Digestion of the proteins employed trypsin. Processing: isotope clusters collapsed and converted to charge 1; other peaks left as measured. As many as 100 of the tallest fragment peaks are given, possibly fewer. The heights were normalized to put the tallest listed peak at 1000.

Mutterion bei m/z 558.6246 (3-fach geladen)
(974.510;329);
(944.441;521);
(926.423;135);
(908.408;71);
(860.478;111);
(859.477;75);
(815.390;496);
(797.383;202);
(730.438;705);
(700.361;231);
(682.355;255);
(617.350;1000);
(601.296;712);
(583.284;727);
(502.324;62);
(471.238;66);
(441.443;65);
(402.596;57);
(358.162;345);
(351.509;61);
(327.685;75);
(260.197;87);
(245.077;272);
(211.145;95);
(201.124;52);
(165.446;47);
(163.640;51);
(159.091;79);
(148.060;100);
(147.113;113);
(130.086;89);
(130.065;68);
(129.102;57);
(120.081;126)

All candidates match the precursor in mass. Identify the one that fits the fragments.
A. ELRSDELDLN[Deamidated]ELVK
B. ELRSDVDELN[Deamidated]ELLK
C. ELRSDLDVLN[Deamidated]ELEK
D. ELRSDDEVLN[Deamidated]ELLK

B, which is ELRSDVDELN[Deamidated]ELLK.

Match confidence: confident
Identified fragments: 129.102 = y1-H2O; 130.086 = y1-NH3; 147.113 = y1; 245.077 = internal DE; 260.197 = y2; 358.162 = internal DEL; 502.324 = y4; 583.284 = b5-H2O; 601.296 = b5; 617.350 = y5; 682.355 = b6-H2O; 700.361 = b6; 730.438 = y6; 797.383 = b7-H2O; 815.390 = b7; 859.477 = y7; 926.423 = b8-H2O; 944.441 = b8; 974.510 = y8